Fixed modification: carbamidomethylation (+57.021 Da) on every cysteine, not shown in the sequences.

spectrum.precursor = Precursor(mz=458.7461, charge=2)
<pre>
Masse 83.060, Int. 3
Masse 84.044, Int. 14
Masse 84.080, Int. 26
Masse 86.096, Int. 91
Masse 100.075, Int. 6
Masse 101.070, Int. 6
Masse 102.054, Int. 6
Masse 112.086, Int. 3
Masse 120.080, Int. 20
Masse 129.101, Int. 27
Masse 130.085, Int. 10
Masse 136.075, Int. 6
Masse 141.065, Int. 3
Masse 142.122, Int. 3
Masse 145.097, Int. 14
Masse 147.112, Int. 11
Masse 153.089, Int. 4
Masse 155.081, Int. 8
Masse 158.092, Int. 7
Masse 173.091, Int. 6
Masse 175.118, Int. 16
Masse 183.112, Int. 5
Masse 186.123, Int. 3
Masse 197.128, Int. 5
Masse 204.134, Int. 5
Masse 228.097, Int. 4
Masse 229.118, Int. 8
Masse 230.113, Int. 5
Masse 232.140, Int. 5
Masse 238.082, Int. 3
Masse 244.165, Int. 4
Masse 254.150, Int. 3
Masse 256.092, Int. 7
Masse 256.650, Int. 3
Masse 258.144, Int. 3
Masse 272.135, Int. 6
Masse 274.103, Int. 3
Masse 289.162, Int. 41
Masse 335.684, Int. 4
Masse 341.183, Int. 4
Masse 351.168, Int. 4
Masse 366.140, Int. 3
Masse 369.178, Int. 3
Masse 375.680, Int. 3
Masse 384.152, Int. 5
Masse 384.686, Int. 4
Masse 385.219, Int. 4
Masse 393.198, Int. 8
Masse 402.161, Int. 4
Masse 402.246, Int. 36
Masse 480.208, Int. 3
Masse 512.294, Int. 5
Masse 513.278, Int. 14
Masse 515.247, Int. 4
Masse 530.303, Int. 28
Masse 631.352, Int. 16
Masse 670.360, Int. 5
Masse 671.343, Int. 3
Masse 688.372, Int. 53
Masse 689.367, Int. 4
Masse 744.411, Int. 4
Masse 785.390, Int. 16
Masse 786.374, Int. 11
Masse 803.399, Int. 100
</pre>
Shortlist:
#1 LNASEGVAR, 0.90
Mods: none | Calculated monoisotopic mass: 915.4774 Da | Protein: Uncharacterized protein (KIW84_063953, A0A9D4WB73) | Species: Pisum sativum | Neutral mass: 915.478 Da
Identified fragments: immonium E-H2O (84.04) | immonium L/I (86.10) | immonium E (102.05) | immonium R-NH3 (112.09) | y1-NH3+ (158.09) | y1+ (175.12) | int SEG-H2O (256.09) | int SEG (274.10) | b4-NH3+ (369.18) | y4-NH3+ (385.22) | y8-H2O++ (393.20) | int NASE (402.16) | y4+ (402.25) | y5-H2O+ (513.28) | b5+ (515.25) | b7+ (671.34) | y7+ (689.37) | y8-H2O+ (785.39) | y8-NH3+ (786.37) | y8+ (803.40)

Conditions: The sample material stems from Lathyrus oleraceus. Sample conditions: material: chloroplast membrane fraction; extract: sucrose gradient membrane fraction, in-gel tryptic digest. Protein digestion was performed with trypsin. Recorded on Orbitrap Eclipse.